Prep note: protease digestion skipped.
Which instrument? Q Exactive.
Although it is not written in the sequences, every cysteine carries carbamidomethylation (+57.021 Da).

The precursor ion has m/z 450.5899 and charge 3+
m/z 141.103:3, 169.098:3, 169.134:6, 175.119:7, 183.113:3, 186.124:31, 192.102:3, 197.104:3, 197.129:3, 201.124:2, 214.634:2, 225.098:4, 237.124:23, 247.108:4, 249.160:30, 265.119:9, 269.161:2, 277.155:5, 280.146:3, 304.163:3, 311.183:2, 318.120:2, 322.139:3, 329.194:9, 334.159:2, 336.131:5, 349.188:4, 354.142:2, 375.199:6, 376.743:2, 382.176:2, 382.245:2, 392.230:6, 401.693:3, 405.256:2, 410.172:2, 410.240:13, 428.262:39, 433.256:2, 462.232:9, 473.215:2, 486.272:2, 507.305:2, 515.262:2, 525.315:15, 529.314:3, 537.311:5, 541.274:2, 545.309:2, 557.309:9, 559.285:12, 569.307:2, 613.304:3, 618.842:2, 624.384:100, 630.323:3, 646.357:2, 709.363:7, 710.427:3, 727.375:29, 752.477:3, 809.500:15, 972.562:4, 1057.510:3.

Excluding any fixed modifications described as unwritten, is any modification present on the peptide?
No.

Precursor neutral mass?
It comes to 1348.748 Da, via (m/z − 1.00728) × 3.

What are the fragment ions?
169.134 [int(PV-CO)], 186.124 [int(GK)], 197.129 [int(PV)], 214.634 [y(4)++], 237.124 [int(YT-CO)], 247.108 [int(YT-H2O)], 249.160 [a(2)+], 265.119 [int(YT)], 277.155 [b(2)+], 311.183 [int(PGR)], 322.139 [int(TYG)], 349.188 [int(YGK)], 376.743 [y(7)++], 382.245 [int(GKPV)], 405.256 [y(8)++], 428.262 [y(4)+], 507.305 [int(PVPGR)], 537.311 [y(10)++], 618.842 [y(11)++], 624.384 [y(6)+], 709.363 [b(6)-NH3+], 752.477 [y(7)+], 809.500 [y(8)+], 972.562 [y(9)+]

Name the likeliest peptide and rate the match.
LYTYGKPVPGRV (high)

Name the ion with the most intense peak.
m/z: 624.384 | Ion: y(6)+ | Description: the last 6 residues (PVPGRV), charge 1+